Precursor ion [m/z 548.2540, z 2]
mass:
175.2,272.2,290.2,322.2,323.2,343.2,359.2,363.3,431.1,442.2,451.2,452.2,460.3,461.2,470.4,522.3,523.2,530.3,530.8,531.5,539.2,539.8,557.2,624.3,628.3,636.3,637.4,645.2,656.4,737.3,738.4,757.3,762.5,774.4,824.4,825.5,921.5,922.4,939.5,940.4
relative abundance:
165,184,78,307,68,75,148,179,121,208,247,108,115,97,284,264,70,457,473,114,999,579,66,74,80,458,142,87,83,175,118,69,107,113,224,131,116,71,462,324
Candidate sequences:
1) GVDSTNAEFR, probability 99%
Molecular formula: C45H70N14O18; Monoisotopic mass: 1094.4993 Da; Error: -5.3 ppm; Share of listed intensity explained: 66%; Backbone bonds with an ion: 8 of 9; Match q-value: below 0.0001; From protein: NACHT domain-containing protein (AB1Y20_011556, A0AB34IIW4); Residues: 45-54; Observed mass: 1094.493 Da; Stretches of unproven order: G1-V2
Ions assigned: y1 = 175.2 | y2 = 322.2 | y3 = 451.2 | y4 = 522.3 | y5 = 636.3 | y6 = 737.3 | y7 = 824.4 | y8 = 939.5 | y8²⁺ = 470.4 | b3 = 272.2 | b4 = 359.2 | b5 = 460.3 | b7 = 645.2 | b8 = 774.4 | b9 = 921.5 | b5-H2O = 442.2 | b6-NH3 = 557.2 | b7-NH3 = 628.3 | b8-NH3 = 757.3 | precursor-H2O²⁺ = 539.2 | y4 M+1 = 523.2 | y5 M+1 = 637.4 | y7 M+1 = 825.5 | y8 M+1 = 940.4

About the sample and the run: Organism of origin: Prymnesium parvum. Recorded for this sample: strain: 12B1; material: lyophilized cell pellet; extract: tryptic peptides (urea/SDS lysate). The protein sample was treated with trypsin for digestion. Instrument and fragmentation method: Orbitrap Fusion, CID. MS2 resolution: low (0.5 m/z tolerance).